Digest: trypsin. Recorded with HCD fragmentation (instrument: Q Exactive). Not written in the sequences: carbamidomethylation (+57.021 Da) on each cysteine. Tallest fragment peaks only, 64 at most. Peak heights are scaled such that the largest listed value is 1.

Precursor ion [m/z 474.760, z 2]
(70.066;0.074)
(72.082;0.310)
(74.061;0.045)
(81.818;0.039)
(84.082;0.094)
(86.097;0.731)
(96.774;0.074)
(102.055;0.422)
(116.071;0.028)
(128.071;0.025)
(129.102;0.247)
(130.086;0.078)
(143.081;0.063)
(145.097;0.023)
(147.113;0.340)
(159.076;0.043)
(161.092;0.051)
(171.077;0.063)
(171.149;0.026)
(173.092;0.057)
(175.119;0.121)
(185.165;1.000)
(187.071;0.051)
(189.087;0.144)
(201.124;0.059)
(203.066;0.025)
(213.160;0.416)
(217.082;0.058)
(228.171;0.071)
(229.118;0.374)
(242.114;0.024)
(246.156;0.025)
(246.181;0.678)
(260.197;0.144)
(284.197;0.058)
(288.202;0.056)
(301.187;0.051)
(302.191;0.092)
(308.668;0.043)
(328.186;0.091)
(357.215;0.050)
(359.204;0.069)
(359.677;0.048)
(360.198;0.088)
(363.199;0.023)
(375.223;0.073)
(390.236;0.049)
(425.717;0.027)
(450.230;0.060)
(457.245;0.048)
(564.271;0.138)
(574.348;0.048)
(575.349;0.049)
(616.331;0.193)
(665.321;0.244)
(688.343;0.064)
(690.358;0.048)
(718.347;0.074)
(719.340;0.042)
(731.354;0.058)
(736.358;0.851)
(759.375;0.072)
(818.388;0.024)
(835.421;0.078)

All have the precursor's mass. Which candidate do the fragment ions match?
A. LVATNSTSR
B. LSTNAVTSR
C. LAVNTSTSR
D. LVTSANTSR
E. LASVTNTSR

Option A, LVATNSTSR. How many b and y ions does each candidate match? 9 for A, 4 for B, 6 for C, 5 for D and 3 for E.

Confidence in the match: firm, 99%
Explained peaks:
imm V: 72.082
imm T: 74.061
imm L/I: 86.097
internal AT-CO: 145.097
internal ST-CO: 161.092
internal ST-H2O: 171.077
internal AT: 173.092
y(1)+: 175.119
a(2)+: 185.165
internal ST: 189.087
b(2)+: 213.160
b(3)+: 284.197
y(7)-H2O++: 359.677
y(3)+: 363.199
y(4)+: 450.230
y(5)+: 564.271
y(6)+: 665.321
y(7)-H2O+: 718.347
y(7)+: 736.358
y(8)+: 835.421